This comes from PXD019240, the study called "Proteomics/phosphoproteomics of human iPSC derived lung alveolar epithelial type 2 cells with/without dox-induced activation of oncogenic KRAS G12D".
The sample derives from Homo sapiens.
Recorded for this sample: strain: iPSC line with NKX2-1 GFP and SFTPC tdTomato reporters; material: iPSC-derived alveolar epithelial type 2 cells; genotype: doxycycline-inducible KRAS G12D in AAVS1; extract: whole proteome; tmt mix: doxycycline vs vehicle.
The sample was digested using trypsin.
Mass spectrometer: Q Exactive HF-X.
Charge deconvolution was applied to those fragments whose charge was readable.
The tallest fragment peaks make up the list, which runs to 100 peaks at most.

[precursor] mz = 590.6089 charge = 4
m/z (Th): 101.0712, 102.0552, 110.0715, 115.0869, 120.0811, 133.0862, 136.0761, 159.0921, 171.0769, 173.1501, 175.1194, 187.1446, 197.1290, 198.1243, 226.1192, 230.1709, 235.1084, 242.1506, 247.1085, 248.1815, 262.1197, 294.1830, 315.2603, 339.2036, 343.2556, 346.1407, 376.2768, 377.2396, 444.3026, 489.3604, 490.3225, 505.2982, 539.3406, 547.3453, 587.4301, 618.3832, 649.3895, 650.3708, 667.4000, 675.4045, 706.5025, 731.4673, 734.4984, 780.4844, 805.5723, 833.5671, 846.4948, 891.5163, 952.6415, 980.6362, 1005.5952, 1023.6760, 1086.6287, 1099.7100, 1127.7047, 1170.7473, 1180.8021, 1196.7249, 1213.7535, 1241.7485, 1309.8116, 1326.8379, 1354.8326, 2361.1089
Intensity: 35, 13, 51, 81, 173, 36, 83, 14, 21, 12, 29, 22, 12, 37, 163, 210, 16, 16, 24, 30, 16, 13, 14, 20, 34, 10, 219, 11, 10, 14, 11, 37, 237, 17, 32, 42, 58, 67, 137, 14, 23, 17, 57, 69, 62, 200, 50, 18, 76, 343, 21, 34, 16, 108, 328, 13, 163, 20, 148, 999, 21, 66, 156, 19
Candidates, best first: {"(+229.16)-K(+229.16)FVFFNIPQIQYK(+229.16)": "confident, 99%"}
Mods: a TMT 6/10/11-plex tag on the N-terminus, a TMT 6/10/11-plex tag on K1 and a TMT 6/10/11-plex tag on K13
Molecular formula: C108[13C]12H182N21[15N]3O24
Theoretical neutral mass: 2358.4072 Da
Protein match: Small ribosomal subunit protein mS25 (MRPS25, P82663)
Observed mass: 2358.406 Da
Fragment matches:
Q immonium 101.07
F immonium 120.08
Y immonium 136.08
internal PQ-CO 198.12
internal PQ 226.12
cleaved tag 230.17
internal QI 242.15
internal FN 262.12
internal IPQ 339.20
y1 376.28
y2 539.34
b1 587.43
y3-H2O 649.39
y3-NH3 650.37
y3 667.40
a2 706.50
b2 734.50
y4 780.48
a3 805.57
b3 833.57
y5-NH3 891.52
a4 952.64
b4 980.64
y6 1005.60
a5 1099.71
b5 1127.70
a6 1213.75
b6 1241.75
a7 1326.84
b7 1354.83